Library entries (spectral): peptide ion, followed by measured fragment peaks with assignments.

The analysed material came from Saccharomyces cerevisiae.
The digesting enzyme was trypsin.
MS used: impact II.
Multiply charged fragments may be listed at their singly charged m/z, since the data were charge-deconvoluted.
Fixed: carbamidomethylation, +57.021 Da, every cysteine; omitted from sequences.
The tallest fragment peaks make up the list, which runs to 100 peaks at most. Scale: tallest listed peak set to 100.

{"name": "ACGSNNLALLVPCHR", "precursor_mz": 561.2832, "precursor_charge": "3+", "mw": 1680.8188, "x": [1985.508, 1625.702, 1571.736, 1534.735, 1266.662, 1174.558, 1107.620, 1100.505, 1084.552, 1082.575, 1023.505, 999.488, 967.533, 966.545, 965.530, 901.414, 894.498, 884.384, 883.412, 872.434, 856.398, 830.393, 822.430, 788.334, 784.442, 781.414, 771.309, 770.334, 766.406, 760.340, 744.382, 743.318, 738.413, 735.398, 718.890, 717.299, 700.280, 699.405, 687.344, 681.265, 672.282, 668.329, 662.347, 653.330, 648.376, 646.261, 625.322, 604.217, 603.288, 587.190, 585.253, 569.262, 552.236, 548.315, 547.327, 534.218, 533.179, 509.225, 490.174, 487.072, 486.233, 483.266, 478.254, 472.209, 471.075, 469.199, 469.063, 459.219, 458.237, 455.077, 454.055, 453.065, 441.208, 438.164, 380.067, 376.123, 373.143, 341.063, 339.176, 316.122, 312.177, 308.001, 296.039, 295.153, 294.046, 289.098, 278.050, 272.177, 260.043, 250.058, 246.106, 238.022, 232.076, 228.099, 228.040, 223.121, 222.021, 214.038, 212.043, 210.027], "int": [3.2, 2.9, 1.7, 3.2, 5.1, 1.5, 2.7, 1.6, 2.2, 7.7, 1.5, 2.1, 1.8, 4.3, 8.4, 3.4, 16.5, 3.4, 2.9, 1.7, 2.3, 4.7, 2.9, 20.3, 1.5, 29.6, 4.6, 1.8, 1.7, 1.6, 2.4, 1.9, 1.6, 1.8, 2.2, 17.1, 5.1, 2.3, 1.8, 2.3, 2.8, 36.9, 5.2, 3.5, 2.9, 1.8, 2.9, 13.5, 1.5, 7.2, 2.7, 100.0, 6.4, 1.5, 2.7, 1.6, 3.1, 1.7, 3.8, 18.7, 3.1, 1.8, 2.3, 7.3, 21.4, 2.0, 2.4, 1.5, 2.0, 1.5, 2.2, 2.9, 3.7, 1.7, 16.5, 1.8, 3.2, 1.8, 1.5, 2.6, 2.9, 2.1, 2.1, 2.3, 2.6, 1.6, 8.5, 1.7, 15.1, 3.5, 3.5, 4.3, 3.9, 2.1, 4.1, 2.2, 2.5, 1.5, 10.4, 12.1], "annotation": ["", "", "", "", "", "", "", "", "", "", "", "", "", "", "y8", "b9", "y7", "b9-17", "b9-18", "", "", "", "", "b8", "", "y6", "b8-17", "b8-18", "", "a8", "", "", "", "", "", "b7", "b7-17", "", "", "", "", "y5", "", "", "", "", "", "b6", "", "b6-17", "", "y4", "y4-17", "", "", "", "", "", "b5", "", "", "y8^2", "", "y3", "", "", "", "", "", "", "", "", "", "", "", "b4", "", "", "", "", "y2", "", "", "y2-17", "", "b3", "", "", "", "", "", "", "b2", "y3-17^2", "", "", "", "", "", ""]}
ID confidence: fairly high, 90%

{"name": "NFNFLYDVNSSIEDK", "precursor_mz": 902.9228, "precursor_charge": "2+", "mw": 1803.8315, "x": [1605.713, 1429.692, 1282.616, 1169.534, 1152.505, 1119.509, 1009.471, 1006.468, 989.467, 988.460, 909.400, 891.444, 891.369, 799.381, 792.378, 780.356, 775.349, 762.347, 761.359, 754.349, 745.325, 744.335, 728.315, 694.332, 694.303, 678.332, 666.263, 660.315, 653.295, 648.259, 647.308, 646.264, 638.277, 636.310, 630.253, 620.258, 619.287, 608.324, 598.283, 591.298, 582.251, 580.270, 575.265, 561.227, 557.239, 539.252, 534.219, 532.251, 523.230, 517.231, 506.218, 504.267, 503.212, 495.234, 492.210, 489.247, 489.186, 485.202, 483.258, 478.210, 477.249, 445.194, 437.184, 419.172, 416.176, 409.188, 401.169, 391.181, 384.184, 376.162, 375.201, 374.155, 373.173, 364.164, 359.136, 358.154, 355.160, 348.161, 342.109, 341.129, 330.180, 329.145, 314.114, 313.154, 300.100, 279.097, 272.106, 271.142, 271.107, 262.120, 261.134, 253.092, 249.160, 245.094, 244.107, 234.125, 233.166, 227.067, 217.099, 210.026], "int": [1.2, 1.9, 13.2, 31.4, 2.0, 2.4, 1.2, 23.6, 1.4, 1.2, 1.4, 15.7, 1.6, 1.4, 20.6, 1.4, 6.3, 2.0, 2.4, 1.6, 2.5, 1.5, 1.6, 1.3, 1.2, 18.0, 1.8, 2.1, 3.2, 7.2, 2.4, 3.5, 2.0, 6.2, 5.1, 1.8, 5.2, 1.3, 3.9, 29.9, 1.5, 2.4, 2.0, 1.9, 1.2, 3.5, 2.3, 4.4, 25.4, 2.2, 4.1, 13.4, 4.0, 9.5, 3.4, 2.4, 2.2, 5.2, 4.0, 7.3, 3.1, 2.1, 4.5, 12.0, 1.7, 7.4, 1.7, 28.9, 4.9, 69.1, 17.0, 5.5, 11.8, 9.9, 22.1, 5.9, 3.1, 3.8, 8.9, 3.2, 7.0, 11.1, 2.8, 3.7, 3.4, 3.3, 4.5, 2.2, 2.8, 100.0, 3.1, 2.3, 1.9, 16.0, 4.9, 65.4, 2.8, 1.2, 8.9, 2.8], "annotation": ["", "y12", "y11", "y10", "y10-17", "", "", "y9", "y9-18 isotope", "y9-18", "", "y8", "", "b6", "y7", "", "y7-17", "", "", "", "", "", "", "", "", "y6", "", "y6-18", "", "", "", "", "", "b5", "", "", "b5-17", "a5", "", "y5", "", "", "", "", "", "FLYD internal", "", "", "b4", "", "", "y4", "", "a4", "YDVN internal", "", "", "", "", "", "", "SIED internal", "", "", "DVNS internal", "FNF internal", "", "y3", "", "b3", "NFL internal", "y3-17", "y3-18", "", "b3-17", "b3-18", "", "", "", "", "", "DVN internal", "", "", "", "YD internal", "", "", "", "b2", "", "", "", "b2-17", "b2-18", "a2", "", "", "", ""]}
ID confidence: high, 99%